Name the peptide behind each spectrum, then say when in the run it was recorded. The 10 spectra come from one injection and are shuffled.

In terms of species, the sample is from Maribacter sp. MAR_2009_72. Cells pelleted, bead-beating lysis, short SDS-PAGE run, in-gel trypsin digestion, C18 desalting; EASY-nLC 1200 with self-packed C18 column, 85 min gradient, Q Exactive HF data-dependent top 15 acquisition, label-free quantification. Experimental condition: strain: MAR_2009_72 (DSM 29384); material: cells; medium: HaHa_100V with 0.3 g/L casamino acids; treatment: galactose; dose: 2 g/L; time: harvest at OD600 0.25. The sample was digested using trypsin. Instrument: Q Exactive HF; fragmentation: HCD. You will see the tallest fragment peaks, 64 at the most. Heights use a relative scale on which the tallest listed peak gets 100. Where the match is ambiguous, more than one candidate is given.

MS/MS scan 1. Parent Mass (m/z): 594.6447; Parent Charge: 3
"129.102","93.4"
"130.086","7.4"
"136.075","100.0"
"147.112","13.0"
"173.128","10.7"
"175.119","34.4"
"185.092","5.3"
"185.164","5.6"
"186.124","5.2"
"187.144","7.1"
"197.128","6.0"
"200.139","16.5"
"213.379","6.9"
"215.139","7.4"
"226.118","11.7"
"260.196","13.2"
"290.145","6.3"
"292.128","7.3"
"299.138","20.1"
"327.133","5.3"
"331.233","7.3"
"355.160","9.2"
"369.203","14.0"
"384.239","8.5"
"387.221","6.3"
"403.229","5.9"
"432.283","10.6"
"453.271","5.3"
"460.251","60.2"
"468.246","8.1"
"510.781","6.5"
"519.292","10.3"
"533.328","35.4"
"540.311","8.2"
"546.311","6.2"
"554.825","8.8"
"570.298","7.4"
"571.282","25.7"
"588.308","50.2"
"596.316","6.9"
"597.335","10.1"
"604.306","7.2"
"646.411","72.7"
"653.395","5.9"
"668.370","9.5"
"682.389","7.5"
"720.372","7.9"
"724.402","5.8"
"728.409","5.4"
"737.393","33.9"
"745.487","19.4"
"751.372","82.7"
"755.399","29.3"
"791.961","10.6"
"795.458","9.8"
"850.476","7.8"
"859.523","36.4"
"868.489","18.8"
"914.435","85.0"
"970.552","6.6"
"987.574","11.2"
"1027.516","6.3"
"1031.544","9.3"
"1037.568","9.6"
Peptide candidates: {"NTKGPVASIYYQGLDR": 0.99}
Fragment assignments: y(1) = 175.12, y(2) = 290.15, y(3) = 403.23, y(4) = 460.25, y(5) = 588.31, y(6) = 751.37, y(7) = 914.44, y(8) = 1027.52, b(6) = 597.34, b(7) = 668.37, b(8) = 755.40, b(9) = 868.49, b(10) = 1031.54, y(5)-H2O = 570.30, y(5)-NH3 = 571.28, b(8)-H2O = 737.39, b(8)-H2O^2 = 369.20, b(9)-H2O = 850.48, int(KG) = 186.12, int(PV) = 197.13, int(YQ) = 292.13, int(YY-CO) = 299.14, int(YY) = 327.13, imm Y = 136.08
Likely co-fragmented peptide: AKKPQELQNVLTTALK (3+, m/z 594.69): y(1) = 147.11, b(2) = 200.14, y(2) = 260.20, y(3) = 331.23, y(4) = 432.28, y(5) = 533.33, y(6) = 646.41, b(6) = 682.39, y(8) = 859.52, b(9) = 1037.57
Recorded at 41.3 min

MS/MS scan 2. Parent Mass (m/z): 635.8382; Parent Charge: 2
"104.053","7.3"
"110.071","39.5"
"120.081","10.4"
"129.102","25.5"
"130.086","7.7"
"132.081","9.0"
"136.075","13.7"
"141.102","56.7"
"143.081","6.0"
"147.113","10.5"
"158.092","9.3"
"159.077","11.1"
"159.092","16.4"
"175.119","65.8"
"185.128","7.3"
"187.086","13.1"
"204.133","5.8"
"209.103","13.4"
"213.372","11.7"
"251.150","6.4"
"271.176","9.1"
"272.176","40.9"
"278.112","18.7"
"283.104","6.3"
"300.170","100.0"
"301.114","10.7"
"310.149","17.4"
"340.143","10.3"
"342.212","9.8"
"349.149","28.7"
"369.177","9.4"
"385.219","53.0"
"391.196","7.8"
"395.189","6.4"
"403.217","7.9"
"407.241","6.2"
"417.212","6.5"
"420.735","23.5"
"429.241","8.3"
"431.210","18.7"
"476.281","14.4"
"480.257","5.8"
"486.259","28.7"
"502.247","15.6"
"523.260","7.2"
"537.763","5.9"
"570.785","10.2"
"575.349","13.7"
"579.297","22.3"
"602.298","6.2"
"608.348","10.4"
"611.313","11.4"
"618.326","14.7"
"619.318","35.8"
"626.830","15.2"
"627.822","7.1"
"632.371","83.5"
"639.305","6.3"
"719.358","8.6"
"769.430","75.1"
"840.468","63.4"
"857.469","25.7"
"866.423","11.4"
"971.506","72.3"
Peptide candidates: {"LWMAHGVTTVR": 0.99}
Fragment assignments: y(1) = 175.12, y(4) = 476.28, y(5) = 575.35, y(6) = 632.37, y(7) = 769.43, y(7)^2 = 385.22, y(8) = 840.47, y(8)^2 = 420.74, y(9) = 971.51, y(9)^2 = 486.26, y(10)^2 = 579.30, b(2) = 300.17, b(3) = 431.21, b(4) = 502.25, b(5) = 639.31, y(1)-NH3 = 158.09, y(10)-NH3^2 = 570.79, a(2) = 272.18, a(3) = 403.22, a(5) = 611.31, parent-H2O^2 = 626.83, int(AH) = 209.10, int(MAH) = 340.14, imm M = 104.05, imm H = 110.07, imm W = 159.09
Recorded at 35.2 min

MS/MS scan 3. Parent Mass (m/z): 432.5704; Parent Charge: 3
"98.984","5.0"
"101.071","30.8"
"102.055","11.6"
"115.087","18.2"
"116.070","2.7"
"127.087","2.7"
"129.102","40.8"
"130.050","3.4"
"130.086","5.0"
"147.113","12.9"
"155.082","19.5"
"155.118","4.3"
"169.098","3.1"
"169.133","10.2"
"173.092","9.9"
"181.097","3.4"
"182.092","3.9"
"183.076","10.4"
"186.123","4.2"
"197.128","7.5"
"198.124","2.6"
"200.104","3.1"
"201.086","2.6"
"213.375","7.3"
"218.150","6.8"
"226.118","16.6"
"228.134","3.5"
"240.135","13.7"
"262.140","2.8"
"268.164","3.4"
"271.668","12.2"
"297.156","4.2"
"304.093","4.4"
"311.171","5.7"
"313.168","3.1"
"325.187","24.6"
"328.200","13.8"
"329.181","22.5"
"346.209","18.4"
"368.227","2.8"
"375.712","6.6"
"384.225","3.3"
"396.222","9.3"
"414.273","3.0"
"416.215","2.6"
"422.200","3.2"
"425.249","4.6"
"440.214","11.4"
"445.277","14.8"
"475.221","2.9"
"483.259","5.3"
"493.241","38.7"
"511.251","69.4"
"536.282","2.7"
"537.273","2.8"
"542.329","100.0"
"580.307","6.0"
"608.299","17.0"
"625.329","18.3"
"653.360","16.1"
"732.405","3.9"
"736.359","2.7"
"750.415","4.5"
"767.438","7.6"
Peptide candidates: {"EAEKAPQPVQAK": 0.99}
Fragment assignments: y(1) = 147.11, y(2) = 218.15, y(3) = 346.21, y(4) = 445.28, y(5) = 542.33, y(5)^2 = 271.67, y(7) = 767.44, y(7)^2 = 384.23, b(2) = 201.09, y(1)-H2O = 129.10, y(1)-NH3 = 130.09, y(3)-H2O = 328.20, y(3)-NH3 = 329.18, y(6)-NH3 = 653.36, y(7)-NH3 = 750.42, y(7)-NH3^2 = 375.71, b(2)-H2O = 183.08, b(4)-H2O = 440.21, b(5)-H2O = 511.25, b(6)-H2O = 608.30, b(7)-H2O = 736.36, a(1) = 102.06, a(2) = 173.09, int(AP) = 169.10, int(PV-CO) = 169.13, int(PV) = 197.13, int(PQ-CO) = 198.12, int(QA) = 200.10, int(PQ) = 226.12, int(VQ) = 228.13, int(APQ) = 297.16, int(QPV) = 325.19, int(PVQA) = 396.22, int(KAPQ) = 425.25, imm Q = 101.07
Recorded at 13.9 min

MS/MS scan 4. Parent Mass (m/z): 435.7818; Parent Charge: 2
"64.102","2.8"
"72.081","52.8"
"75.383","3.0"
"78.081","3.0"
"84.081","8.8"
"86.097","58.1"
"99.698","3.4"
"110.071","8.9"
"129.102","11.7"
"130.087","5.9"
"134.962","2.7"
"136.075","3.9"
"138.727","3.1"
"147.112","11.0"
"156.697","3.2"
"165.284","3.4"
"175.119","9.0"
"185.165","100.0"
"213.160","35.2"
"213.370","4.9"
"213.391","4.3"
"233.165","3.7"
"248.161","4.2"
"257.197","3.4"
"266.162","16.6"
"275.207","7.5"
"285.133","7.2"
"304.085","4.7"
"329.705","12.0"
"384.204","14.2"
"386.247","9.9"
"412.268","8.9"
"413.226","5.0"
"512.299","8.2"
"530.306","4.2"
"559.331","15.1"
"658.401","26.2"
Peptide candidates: {"VIVFHKK": 0.99}
Fragment assignments: y(1) = 147.11, y(2) = 275.21, y(3) = 412.27, y(4) = 559.33, y(5) = 658.40, y(5)^2 = 329.71, y(6)^2 = 386.25, b(2) = 213.16, y(1)-H2O = 129.10, y(1)-NH3 = 130.09, y(2)-H2O = 257.20, a(2) = 185.17, int(HK) = 266.16, int(FH) = 285.13, int(VFH) = 384.20, int(FHK) = 413.23, int(VFHK) = 512.30, imm V = 72.08, imm K-NH3 = 84.08, imm L/I = 86.10, imm H = 110.07
Recorded at 10.4 min

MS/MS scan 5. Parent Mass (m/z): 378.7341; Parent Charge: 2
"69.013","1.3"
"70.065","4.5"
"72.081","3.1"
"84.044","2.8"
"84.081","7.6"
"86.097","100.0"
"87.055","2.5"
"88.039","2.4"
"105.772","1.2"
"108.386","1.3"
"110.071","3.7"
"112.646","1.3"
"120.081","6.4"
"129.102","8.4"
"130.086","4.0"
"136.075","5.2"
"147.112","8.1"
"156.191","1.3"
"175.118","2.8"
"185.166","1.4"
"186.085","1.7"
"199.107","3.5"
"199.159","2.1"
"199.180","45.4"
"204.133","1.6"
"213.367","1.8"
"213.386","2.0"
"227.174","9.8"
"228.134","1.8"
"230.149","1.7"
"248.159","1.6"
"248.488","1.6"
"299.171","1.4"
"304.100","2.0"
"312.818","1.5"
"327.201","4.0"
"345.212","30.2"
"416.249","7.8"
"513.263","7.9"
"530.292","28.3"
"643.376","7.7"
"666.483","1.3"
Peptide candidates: {"LLNAPTK": 0.99}
Fragment assignments: y(1) = 147.11, y(2) = 248.16, y(3) = 345.21, y(4) = 416.25, y(5) = 530.29, y(6) = 643.38, b(2) = 227.17, y(1)-H2O = 129.10, y(1)-NH3 = 130.09, y(2)-H2O = 230.15, y(3)-H2O = 327.20, y(5)-NH3 = 513.26, a(2) = 199.18, int(NA) = 186.09, int(PT) = 199.11, int(LN) = 228.13, int(LNA) = 299.17, imm P = 70.07, imm K-NH3 = 84.08, imm L/I = 86.10, imm N = 87.06
Recorded at 20.3 min

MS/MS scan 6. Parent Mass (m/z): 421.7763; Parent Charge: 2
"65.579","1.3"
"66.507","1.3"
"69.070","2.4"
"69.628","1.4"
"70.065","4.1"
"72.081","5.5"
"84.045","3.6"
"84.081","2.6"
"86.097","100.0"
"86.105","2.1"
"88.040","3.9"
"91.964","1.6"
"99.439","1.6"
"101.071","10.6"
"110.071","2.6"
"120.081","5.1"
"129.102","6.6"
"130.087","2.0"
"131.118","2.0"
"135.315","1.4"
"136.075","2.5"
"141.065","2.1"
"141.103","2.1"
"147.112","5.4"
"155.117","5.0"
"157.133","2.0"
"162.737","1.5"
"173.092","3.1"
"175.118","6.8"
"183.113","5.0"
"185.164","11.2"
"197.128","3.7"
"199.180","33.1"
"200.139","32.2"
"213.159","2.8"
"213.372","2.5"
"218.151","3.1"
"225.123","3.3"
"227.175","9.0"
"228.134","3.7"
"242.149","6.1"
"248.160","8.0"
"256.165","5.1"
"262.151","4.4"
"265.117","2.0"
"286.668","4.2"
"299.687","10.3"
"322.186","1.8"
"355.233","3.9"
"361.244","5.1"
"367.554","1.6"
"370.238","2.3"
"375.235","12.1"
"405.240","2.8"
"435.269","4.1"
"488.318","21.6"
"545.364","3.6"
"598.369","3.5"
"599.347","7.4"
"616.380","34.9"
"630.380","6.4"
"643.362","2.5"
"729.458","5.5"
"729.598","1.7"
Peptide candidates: {"ILQILSR": 0.99}
Fragment assignments: y(1) = 175.12, y(2) = 262.15, y(3) = 375.24, y(4) = 488.32, y(5) = 616.38, y(6) = 729.46, b(2) = 227.18, b(3) = 355.23, y(5)-H2O = 598.37, y(5)-NH3 = 599.35, y(5)-H2O^2 = 299.69, a(2) = 199.18, int(LQ) = 242.15, imm Q-NH3 = 84.05, imm L/I = 86.10, imm Q = 101.07
Recorded at 43.9 min

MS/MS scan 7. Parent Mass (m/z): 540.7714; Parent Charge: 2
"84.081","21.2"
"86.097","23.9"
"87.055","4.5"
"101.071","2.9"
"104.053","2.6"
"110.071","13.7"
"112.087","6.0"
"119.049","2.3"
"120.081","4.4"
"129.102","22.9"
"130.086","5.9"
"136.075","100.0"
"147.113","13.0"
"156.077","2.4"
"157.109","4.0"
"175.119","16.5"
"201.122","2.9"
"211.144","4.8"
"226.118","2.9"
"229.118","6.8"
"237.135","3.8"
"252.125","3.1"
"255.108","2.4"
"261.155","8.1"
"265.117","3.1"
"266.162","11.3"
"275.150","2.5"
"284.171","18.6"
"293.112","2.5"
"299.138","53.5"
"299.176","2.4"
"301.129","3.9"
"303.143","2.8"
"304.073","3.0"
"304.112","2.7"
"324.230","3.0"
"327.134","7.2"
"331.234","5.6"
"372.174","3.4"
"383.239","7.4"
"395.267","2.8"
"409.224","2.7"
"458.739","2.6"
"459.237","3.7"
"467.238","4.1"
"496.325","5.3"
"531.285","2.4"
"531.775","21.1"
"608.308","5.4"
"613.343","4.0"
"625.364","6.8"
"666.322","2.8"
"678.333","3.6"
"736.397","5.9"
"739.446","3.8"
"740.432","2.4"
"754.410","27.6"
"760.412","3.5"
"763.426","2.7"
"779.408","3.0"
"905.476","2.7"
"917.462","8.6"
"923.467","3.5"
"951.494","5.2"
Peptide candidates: {"YYEELVHK": 0.99}
Fragment assignments: y(1) = 147.11, y(2) = 284.17, y(3) = 383.24, y(4) = 496.33, y(5) = 625.36, y(6) = 754.41, y(7) = 917.46, y(7)^2 = 459.24, b(2) = 327.13, y(1)-H2O = 129.10, y(1)-NH3 = 130.09, y(2)-H2O = 266.16, y(6)-H2O = 736.40, a(2) = 299.14, int(VH) = 237.14, int(YE-CO) = 265.12, int(YE) = 293.11, int(EEL) = 372.17, imm K-NH3 = 84.08, imm L/I = 86.10, imm H = 110.07, imm Y = 136.08
Likely co-fragmented peptide: RYFPNLNR (2+, m/z 540.29): y(1) = 175.12, b(3) = 467.24, y(5) = 613.34, b(5) = 678.33, y(6) = 760.41, y(7) = 923.47
Recorded at 30.3 min

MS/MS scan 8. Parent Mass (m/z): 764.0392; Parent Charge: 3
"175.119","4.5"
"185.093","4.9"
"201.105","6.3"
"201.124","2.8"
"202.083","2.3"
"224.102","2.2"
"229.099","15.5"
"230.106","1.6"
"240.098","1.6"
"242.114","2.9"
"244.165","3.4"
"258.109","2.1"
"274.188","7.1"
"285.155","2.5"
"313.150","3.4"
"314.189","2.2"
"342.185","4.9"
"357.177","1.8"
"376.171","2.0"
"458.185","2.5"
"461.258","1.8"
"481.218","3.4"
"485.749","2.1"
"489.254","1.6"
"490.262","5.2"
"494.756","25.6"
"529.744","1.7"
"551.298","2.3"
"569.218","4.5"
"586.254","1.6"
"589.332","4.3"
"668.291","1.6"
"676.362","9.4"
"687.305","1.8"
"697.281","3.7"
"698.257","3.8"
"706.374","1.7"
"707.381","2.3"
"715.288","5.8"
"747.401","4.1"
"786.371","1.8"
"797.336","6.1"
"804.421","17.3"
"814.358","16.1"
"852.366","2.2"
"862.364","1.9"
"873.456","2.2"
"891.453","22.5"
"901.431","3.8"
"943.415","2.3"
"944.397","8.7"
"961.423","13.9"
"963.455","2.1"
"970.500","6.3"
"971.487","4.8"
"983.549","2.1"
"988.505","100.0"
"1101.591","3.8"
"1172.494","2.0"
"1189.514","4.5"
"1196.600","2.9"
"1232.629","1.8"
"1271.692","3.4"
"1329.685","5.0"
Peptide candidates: {"VEQEDNVFPMIPSGASVSEVR": 0.99}
Fragment assignments: y(1) = 175.12, y(2) = 274.19, y(4) = 490.26, y(5) = 589.33, y(6) = 676.36, y(7) = 747.40, y(8) = 804.42, y(9) = 891.45, y(10) = 988.51, y(10)^2 = 494.76, y(11) = 1101.59, y(11)^2 = 551.30, y(12) = 1232.63, y(13) = 1329.69, b(3) = 357.18, b(6) = 715.29, b(7) = 814.36, b(8) = 961.42, b(10) = 1189.51, y(10)-H2O = 970.50, y(10)-NH3 = 971.49, y(10)-H2O^2 = 485.75, b(6)-H2O = 697.28, b(6)-NH3 = 698.26, b(7)-NH3 = 797.34, b(8)-H2O = 943.42, b(8)-NH3 = 944.40, b(10)-NH3 = 1172.49, a(2) = 201.12, int(PS) = 185.09, int(PM-CO) = 201.11, int(PSG-H2O) = 224.10, int(PM) = 229.10, int(EQ-H2O) = 240.10, int(PSG) = 242.11, int(EQ) = 258.11, int(PSGA) = 313.15, int(PMI) = 342.19, int(FPM) = 376.17, int(EDNV) = 458.19, int(FPMI) = 489.25, int(PM) M+1 = 230.11
Recorded at 65.1 min

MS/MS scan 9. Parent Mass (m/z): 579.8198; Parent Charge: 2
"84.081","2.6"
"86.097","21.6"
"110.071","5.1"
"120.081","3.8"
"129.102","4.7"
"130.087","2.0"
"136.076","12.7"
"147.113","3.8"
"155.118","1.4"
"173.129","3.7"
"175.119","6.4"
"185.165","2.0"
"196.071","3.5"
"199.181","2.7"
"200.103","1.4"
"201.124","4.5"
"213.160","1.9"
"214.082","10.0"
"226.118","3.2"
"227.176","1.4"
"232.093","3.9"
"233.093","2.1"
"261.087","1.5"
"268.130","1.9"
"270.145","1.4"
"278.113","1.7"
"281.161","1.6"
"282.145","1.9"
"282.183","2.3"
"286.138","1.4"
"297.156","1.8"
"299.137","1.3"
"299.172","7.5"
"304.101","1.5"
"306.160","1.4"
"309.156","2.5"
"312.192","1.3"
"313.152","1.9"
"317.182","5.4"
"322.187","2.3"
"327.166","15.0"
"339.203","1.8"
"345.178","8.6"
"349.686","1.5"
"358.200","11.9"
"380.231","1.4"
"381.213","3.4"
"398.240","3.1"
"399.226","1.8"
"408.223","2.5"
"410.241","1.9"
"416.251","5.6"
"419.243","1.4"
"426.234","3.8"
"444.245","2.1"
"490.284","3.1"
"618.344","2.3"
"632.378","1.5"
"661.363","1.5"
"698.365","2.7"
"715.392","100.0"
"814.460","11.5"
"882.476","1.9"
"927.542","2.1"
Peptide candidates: {"GSSLVPQALMR": 0.99}
Fragment assignments: y(1) = 175.12, y(2) = 306.16, y(3) = 419.24, y(4) = 490.28, y(5) = 618.34, y(6) = 715.39, y(6)^2 = 358.20, y(7) = 814.46, y(8) = 927.54, b(3) = 232.09, b(4) = 345.18, b(5) = 444.25, y(6)-NH3 = 698.37, y(6)-NH3^2 = 349.69, b(3)-H2O = 214.08, b(4)-H2O = 327.17, b(5)-H2O = 426.23, a(4) = 317.18, a(5) = 416.25, int(SL-CO) = 173.13, int(LV-CO) = 185.17, int(QA) = 200.10, int(SL) = 201.12, int(LV) = 213.16, int(PQ) = 226.12, int(PQA) = 297.16, int(PQAL) = 410.24, imm L/I = 86.10
Recorded at 47.9 min

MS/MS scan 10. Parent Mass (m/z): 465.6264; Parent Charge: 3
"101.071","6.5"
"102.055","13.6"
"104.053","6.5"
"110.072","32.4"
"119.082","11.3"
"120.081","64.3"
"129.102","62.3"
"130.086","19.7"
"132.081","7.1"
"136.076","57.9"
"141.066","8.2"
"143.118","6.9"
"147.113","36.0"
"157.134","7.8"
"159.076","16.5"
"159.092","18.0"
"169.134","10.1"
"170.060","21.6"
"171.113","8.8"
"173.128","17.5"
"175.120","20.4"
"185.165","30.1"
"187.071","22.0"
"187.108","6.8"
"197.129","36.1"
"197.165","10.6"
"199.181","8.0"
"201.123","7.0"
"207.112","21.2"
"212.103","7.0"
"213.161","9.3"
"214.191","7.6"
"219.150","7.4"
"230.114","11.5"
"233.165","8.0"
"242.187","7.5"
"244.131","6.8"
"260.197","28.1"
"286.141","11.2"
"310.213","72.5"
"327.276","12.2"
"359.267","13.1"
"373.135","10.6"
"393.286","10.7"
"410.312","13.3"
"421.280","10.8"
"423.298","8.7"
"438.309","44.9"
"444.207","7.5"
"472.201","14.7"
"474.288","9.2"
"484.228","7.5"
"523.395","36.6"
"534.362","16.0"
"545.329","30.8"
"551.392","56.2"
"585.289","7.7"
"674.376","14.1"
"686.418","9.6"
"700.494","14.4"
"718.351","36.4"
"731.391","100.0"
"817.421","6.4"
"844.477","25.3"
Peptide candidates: {"KIPVILGEADVIK": 0.99}
Fragment assignments: y(1) = 147.11, y(2) = 260.20, y(3) = 359.27, y(4) = 474.29, y(5) = 545.33, y(6) = 674.38, y(7) = 731.39, y(8) = 844.48, b(2) = 242.19, b(4) = 438.31, b(5) = 551.39, y(1)-H2O = 129.10, y(1)-NH3 = 130.09, b(4)-NH3 = 421.28, b(5)-NH3 = 534.36, a(2) = 214.19, a(4) = 410.31, a(5) = 523.40, int(ADV) = 286.14, int(IPV) = 310.21, int(GEAD) = 373.14, int(IPVI) = 423.30, imm E = 102.06
Recorded at 50.1 min